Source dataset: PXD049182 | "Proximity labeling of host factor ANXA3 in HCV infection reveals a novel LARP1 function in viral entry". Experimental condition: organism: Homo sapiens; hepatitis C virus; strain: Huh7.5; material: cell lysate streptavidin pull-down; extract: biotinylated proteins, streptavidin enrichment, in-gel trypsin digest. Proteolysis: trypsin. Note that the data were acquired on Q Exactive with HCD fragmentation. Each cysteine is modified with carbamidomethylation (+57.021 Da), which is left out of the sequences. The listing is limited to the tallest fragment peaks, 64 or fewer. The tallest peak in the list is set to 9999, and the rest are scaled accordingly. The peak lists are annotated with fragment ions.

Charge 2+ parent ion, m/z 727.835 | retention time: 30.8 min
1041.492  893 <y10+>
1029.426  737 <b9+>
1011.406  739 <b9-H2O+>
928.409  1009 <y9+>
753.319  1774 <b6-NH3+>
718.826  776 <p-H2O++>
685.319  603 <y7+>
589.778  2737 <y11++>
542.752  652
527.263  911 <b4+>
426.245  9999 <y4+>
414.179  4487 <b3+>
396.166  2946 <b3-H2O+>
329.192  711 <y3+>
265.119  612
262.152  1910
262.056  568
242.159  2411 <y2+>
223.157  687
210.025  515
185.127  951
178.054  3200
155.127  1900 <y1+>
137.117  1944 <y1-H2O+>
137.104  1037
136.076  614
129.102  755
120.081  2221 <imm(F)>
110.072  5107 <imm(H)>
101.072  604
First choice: EFHLNESGDPSSK(+8.01)
Match confidence: secure, 99%
Runners-up: nothing close
Mods: a heavy SILAC label on K13
Elemental formula: C55[13C]6H91N15[15N]2O24
Backbone bonds with an ion: 8 of 12
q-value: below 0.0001
Neutral mass: 1453.655 Da